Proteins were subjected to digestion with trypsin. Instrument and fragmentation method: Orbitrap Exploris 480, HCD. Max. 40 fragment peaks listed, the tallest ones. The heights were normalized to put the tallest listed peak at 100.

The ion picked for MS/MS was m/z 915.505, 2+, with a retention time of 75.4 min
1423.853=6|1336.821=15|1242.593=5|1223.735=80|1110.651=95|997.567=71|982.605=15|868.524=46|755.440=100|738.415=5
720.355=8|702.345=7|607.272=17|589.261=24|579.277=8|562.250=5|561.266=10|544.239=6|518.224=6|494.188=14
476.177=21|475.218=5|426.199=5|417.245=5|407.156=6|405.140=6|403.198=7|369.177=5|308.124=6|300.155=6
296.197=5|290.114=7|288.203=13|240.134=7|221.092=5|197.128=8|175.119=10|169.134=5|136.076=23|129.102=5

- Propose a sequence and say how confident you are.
  1. ADYGSIILEIPAAVELR (0.99)

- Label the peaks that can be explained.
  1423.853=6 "y13+"|1336.821=15 "y12+"|1242.593=5 "n/a"|1223.735=80 "y11+"|1110.651=95 "y10+"|997.567=71 "y9+"|982.605=15 "n/a"|868.524=46 "y8+"|755.440=100 "y7+"|738.415=5 "y7-NH3+"
720.355=8 "b7+"|702.345=7 "b7-H2O+"|607.272=17 "b6+"|589.261=24 "b6-H2O+"|579.277=8 "a6+"|562.250=5 "n/a"|561.266=10 "n/a"|544.239=6 "n/a"|518.224=6 "n/a"|494.188=14 "b5+"
476.177=21 "b5-H2O+"|475.218=5 "n/a"|426.199=5 "n/a"|417.245=5 "y3+"|407.156=6 "b4+"|405.140=6 "n/a"|403.198=7 "n/a"|369.177=5 "n/a"|308.124=6 "YGS internal"|300.155=6 "AVE internal"
296.197=5 "n/a"|290.114=7 "YGS-H2O internal"|288.203=13 "y2+"|240.134=7 "PAA internal"|221.092=5 "YG internal"|197.128=8 "n/a"|175.119=10 "y1+"|169.134=5 "n/a"|136.076=23 "immonium Y"|129.102=5 "n/a"

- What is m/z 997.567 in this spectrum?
  m/z 997.567 is due to y9+, that is, the last 9 residues (EIPAAVELR), charge 1+.

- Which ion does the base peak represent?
  The signal at m/z 755.440 corresponds to y7+, namely the last 7 residues (PAAVELR), charge 1+.